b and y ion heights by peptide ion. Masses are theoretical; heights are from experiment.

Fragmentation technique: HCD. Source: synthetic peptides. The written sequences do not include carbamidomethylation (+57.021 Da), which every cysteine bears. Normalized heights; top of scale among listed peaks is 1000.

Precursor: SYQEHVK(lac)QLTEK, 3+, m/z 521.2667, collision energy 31
147.113 1000 <y1>
189.105 11 <y3 2+>
251.103 471 <b2>
276.155 279 <y2>
309.676 20 <y5 2+>
377.203 634 <y3>
379.161 137 <b3>
409.735 52 <y6 2+>
490.287 238 <y4>
508.204 25 <b4>
527.798 931 <y8 2+>
592.320 261 <y9 2+>
618.346 292 <y5>
643.822 73 <b10 2+>
645.263 25 <b5>
656.349 905 <y10 2+>
737.880 541 <y11 2+>
744.331 51 <b6>
818.462 536 <y6>
917.530 434 <y7>
944.447 35 <b7>
1054.589 206 <y8>
1072.506 26 <b8>
1183.632 75 <y9>
1185.590 22 <b9>

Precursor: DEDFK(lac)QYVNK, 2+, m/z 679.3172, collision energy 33
147.113 286 <y1>
245.077 860 <b2>
261.156 1000 <y2>
360.104 917 <b3>
360.224 392 <y3>
418.177 38 <b6 2+>
426.235 51 <y6 2+>
499.769 68 <y7 2+>
507.172 89 <b4>
523.287 570 <y4>
651.346 523 <y5>
707.288 101 <b5>
835.347 41 <b6>
851.462 690 <y6>
998.410 60 <b7>
998.531 350 <y7>
1113.557 446 <y8>

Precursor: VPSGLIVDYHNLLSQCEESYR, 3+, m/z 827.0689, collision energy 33
175.119 183 <y1>
197.128 164 <b2>
284.160 49 <b3>
338.182 86 <y2>
341.182 65 <b4>
425.214 150 <y3>
454.266 102 <b5>
529.714 15 <y8 2+>
541.287 84 <b10 2+>
554.257 104 <y4>
567.350 105 <b6>
598.309 204 <b11 2+>
654.851 83 <b12 2+>
683.299 100 <y5>
768.349 121 <y12 2+>
781.445 73 <b8>
843.330 288 <y6>
849.881 166 <y13 2+>
907.394 82 <y14 2+>
944.509 29 <b9>
956.928 159 <y15 2+>
971.389 185 <y7>
1013.470 200 <y16 2+>
1058.421 1000 <y8>
1070.012 63 <y17 2+>
1081.568 29 <b10>
1098.523 160 <y18 2+>
1142.039 324 <y19 2+>
1171.505 618 <y9>
1190.566 84 <y20 2+>
1284.589 327 <y10>
1398.632 514 <y11>
1535.691 153 <y12>
1698.754 65 <y13>
1813.781 101 <y14>
1912.849 55 <y15>

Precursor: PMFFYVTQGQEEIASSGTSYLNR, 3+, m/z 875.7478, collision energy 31
175.119 1000 <y1>
229.101 103 <b2>
376.169 106 <b3>
523.237 46 <b4>
528.259 45 <y10 2+>
652.341 42 <y5>
686.301 172 <b5>
753.389 50 <y6>
785.369 83 <b6>
810.410 242 <y7>
897.442 100 <y8>
984.474 166 <y9>
1014.475 10 <b8>
1055.512 234 <y10>
1168.596 19 <y11>
1199.072 40 <y21 2+>
1328.598 80 <b11>
1457.641 35 <b12>
1570.725 25 <b13>

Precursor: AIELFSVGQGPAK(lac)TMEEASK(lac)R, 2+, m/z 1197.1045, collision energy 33
175.119 580 <y1>
185.128 594 <b2>
314.171 620 <b3>
427.255 367 <b4>
462.267 214 <y3>
533.304 291 <y4>
662.347 255 <y5>
1023.478 295 <y8>
1223.594 264 <y9>
1391.683 432 <y11>
1448.705 769 <y12>
1576.764 202 <y13>
1633.785 1000 <y14>
1732.853 244 <y15>
1819.885 244 <y16>

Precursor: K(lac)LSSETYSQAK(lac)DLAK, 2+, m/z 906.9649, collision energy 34
147.113 250 <y1>
218.150 237 <y2>
314.207 835 <b2>
331.234 211 <y3>
401.239 768 <b3>
446.261 334 <y4>
646.377 388 <y5>
717.414 500 <y6>
845.473 144 <y7>
932.505 653 <y8>
1095.568 405 <y9>
1196.616 515 <y10>
1325.658 214 <y11>
1412.690 407 <y12>
1482.696 161 <b12>
1499.722 1000 <y13>
1612.807 112 <y14>

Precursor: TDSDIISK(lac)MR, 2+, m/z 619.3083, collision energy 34
175.119 125 <y1>
217.082 391 <b2>
304.114 64 <b3>
306.159 64 <y2>
419.141 320 <b4>
506.276 104 <y3>
532.225 84 <b5>
593.308 752 <y4>
706.392 1000 <y5>
732.341 5 <b7>
819.476 339 <y6>
934.503 210 <y7>
1021.535 488 <y8>
1136.562 55 <y9>

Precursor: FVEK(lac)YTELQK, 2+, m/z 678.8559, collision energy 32
147.113 689 <y1>
247.144 1000 <b2>
275.171 243 <y2>
376.187 218 <b3>
388.255 257 <y3>
391.208 370 <y6 2+>
485.232 6 <b7 2+>
491.266 135 <y7 2+>
517.298 207 <y4>
555.787 41 <y8 2+>
605.322 19 <y9 2+>
618.346 658 <y5>
739.366 35 <b5>
781.409 975 <y6>
840.414 23 <b6>
969.456 35 <b7>
981.525 461 <y7>
1082.540 6 <b8>
1110.568 961 <y8>
1209.636 56 <y9>

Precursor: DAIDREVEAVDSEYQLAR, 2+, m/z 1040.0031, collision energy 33
175.119 1000 <y1>
187.071 46 <b2>
300.155 46 <b3>
571.283 52 <b5>
650.362 81 <y5>
799.394 80 <b7>
832.916 80 <y14 2+>
866.437 322 <y7>
928.437 122 <b8>
981.464 102 <y8>
982.490 112 <y17 2+>
999.474 440 <b9>
1080.532 70 <y9>
1098.543 68 <b10>
1151.569 100 <y10>
1213.570 153 <b11>
1280.612 74 <y11>
1508.723 51 <y13>

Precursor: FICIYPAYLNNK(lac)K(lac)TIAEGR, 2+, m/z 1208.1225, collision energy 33
175.119 65 <y1>
232.140 200 <y2>
261.160 196 <b2>
361.183 62 <y3>
432.220 192 <y4>
545.304 68 <y5>
646.352 183 <y6>
846.468 113 <y7>
941.489 39 <y15 2+>
1046.584 31 <y8>
1160.627 120 <y9>
1274.670 218 <y10>
1387.754 188 <y11>
1550.817 119 <y12>
1621.854 39 <y13>
1718.907 1000 <y14>
1881.970 181 <y15>

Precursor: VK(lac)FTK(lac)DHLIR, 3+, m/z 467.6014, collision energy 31
175.119 336 <y1>
201.147 1 <y3 2+>
269.677 35 <y4 2+>
288.203 148 <y2>
300.192 272 <b2>
327.190 32 <y5 2+>
401.287 149 <y3>
427.248 255 <y6 2+>
432.229 53 <b6 2+>
447.260 10 <b3>
477.772 451 <y7 2+>
500.759 17 <b7 2+>
538.346 237 <y4>
548.308 28 <b4>
551.306 1000 <y8 2+>
557.301 13 <b8 2+>
651.364 345 <y9 2+>
653.373 309 <y5>
853.489 196 <y6>
863.451 3 <b6>
954.537 179 <y7>
1101.605 50 <y8>